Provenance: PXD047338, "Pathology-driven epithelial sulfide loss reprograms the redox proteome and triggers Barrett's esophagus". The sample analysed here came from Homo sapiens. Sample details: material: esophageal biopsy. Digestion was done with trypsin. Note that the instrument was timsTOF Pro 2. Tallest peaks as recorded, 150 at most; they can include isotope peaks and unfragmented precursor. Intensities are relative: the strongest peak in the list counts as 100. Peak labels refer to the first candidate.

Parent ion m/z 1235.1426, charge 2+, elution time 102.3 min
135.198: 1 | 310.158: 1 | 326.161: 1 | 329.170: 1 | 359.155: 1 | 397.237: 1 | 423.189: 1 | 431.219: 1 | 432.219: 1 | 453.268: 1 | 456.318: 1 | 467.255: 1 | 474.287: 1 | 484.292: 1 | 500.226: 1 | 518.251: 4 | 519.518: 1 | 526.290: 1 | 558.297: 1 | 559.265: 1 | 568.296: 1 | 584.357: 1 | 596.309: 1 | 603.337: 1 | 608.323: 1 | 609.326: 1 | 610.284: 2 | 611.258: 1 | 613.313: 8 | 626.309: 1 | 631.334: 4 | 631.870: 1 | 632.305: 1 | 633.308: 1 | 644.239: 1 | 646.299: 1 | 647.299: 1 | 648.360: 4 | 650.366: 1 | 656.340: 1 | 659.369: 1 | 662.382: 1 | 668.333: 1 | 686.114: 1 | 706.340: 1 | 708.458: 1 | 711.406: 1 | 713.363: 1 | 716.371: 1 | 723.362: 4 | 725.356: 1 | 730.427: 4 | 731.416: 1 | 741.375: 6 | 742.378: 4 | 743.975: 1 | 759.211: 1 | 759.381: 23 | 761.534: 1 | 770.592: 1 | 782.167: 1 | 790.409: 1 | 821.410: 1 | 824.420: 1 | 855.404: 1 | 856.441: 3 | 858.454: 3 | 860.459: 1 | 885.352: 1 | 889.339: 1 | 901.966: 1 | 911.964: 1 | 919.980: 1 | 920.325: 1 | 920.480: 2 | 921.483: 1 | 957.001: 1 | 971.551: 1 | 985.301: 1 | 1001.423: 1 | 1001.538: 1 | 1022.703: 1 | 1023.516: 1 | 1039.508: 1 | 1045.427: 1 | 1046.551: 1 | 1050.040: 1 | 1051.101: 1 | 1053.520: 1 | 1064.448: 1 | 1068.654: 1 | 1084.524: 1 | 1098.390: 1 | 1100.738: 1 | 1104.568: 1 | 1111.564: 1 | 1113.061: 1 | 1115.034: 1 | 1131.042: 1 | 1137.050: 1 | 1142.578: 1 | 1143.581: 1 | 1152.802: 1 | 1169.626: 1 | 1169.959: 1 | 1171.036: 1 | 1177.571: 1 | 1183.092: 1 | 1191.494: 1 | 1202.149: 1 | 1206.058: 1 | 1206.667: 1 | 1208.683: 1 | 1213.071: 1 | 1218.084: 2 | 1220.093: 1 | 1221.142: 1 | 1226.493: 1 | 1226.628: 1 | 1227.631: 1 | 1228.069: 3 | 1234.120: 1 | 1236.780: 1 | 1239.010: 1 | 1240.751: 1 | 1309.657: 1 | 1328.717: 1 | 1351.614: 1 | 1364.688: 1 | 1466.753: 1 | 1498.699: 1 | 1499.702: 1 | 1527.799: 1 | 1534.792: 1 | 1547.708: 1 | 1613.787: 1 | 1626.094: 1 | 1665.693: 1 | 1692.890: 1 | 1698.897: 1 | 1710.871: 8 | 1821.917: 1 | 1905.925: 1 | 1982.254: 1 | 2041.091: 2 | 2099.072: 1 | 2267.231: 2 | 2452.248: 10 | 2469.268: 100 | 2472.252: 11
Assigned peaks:
mz,ion
474.287,y4
659.369,y6 +GQ
858.454,y8 +QA
971.551,y9 +L
1328.717,y12 +DLE
1710.871,y16
919.980,y17++ +Q
431.219,b4
518.251,b5 +S
631.334,b6 +I
759.381,b7 +Q
856.441,b8 +P
1498.699,b14
656.340,y12-NH3++
1692.890,y16-H2O
1821.917,y17-NH3
500.226,b5-H2O
613.313,b6-H2O
741.375,b7-H2O
1023.516,b10-NH3
603.337,a6
1226.628,p-NH3++
2469.268,p
432.219,b4 isotope
742.378,b7-H2O isotope
920.480,y17++ isotope
1499.702,b14 isotope
Peptide: TTDLSIQPPSTDLELQAGQLDVK [highly likely, 90%]
Chemical formula: C106H177N27O40; Calculated monoisotopic mass: 2468.2646 Da; Precursor mass error: +2.4 ppm; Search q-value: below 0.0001; Source protein: Protein AHNAK2 (AHNAK2, Q8IVF2); Position in protein: 1373-1395; Precursor neutral mass: 2468.271 Da; Stretches of unproven order: T1-L4, P9-T11, D12-E14, Q16-A17, G18-Q19, L20-K23